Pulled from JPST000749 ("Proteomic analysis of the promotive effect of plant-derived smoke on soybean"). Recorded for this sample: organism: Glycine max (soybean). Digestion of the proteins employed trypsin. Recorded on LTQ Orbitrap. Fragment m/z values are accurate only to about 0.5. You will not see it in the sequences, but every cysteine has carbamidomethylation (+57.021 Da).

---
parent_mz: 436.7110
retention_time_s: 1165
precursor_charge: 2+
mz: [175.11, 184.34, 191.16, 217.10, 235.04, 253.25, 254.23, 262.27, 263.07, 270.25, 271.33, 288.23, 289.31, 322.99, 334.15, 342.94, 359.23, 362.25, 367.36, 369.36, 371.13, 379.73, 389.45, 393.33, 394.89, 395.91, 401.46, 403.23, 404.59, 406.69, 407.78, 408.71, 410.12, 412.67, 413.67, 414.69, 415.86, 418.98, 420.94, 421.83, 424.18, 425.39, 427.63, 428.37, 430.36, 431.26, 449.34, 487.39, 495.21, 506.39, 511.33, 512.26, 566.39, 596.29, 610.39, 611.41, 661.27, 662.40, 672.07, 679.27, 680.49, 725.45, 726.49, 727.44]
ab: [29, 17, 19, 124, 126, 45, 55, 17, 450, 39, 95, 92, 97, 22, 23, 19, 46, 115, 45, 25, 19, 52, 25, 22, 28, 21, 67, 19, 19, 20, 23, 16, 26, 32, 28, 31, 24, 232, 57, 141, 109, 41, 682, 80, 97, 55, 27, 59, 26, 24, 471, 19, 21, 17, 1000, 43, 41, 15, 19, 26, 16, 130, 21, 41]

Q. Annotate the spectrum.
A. a2 235.04; b2 263.07; a3 334.15; b3 362.25; y3 424.18; prec-H2O²⁺ 427.63; b4 449.34; y4 511.33; y4+i 512.26; y5 610.39; y5+i 611.41; y6 725.45

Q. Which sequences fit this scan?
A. FDVSYNK (confidence 98%)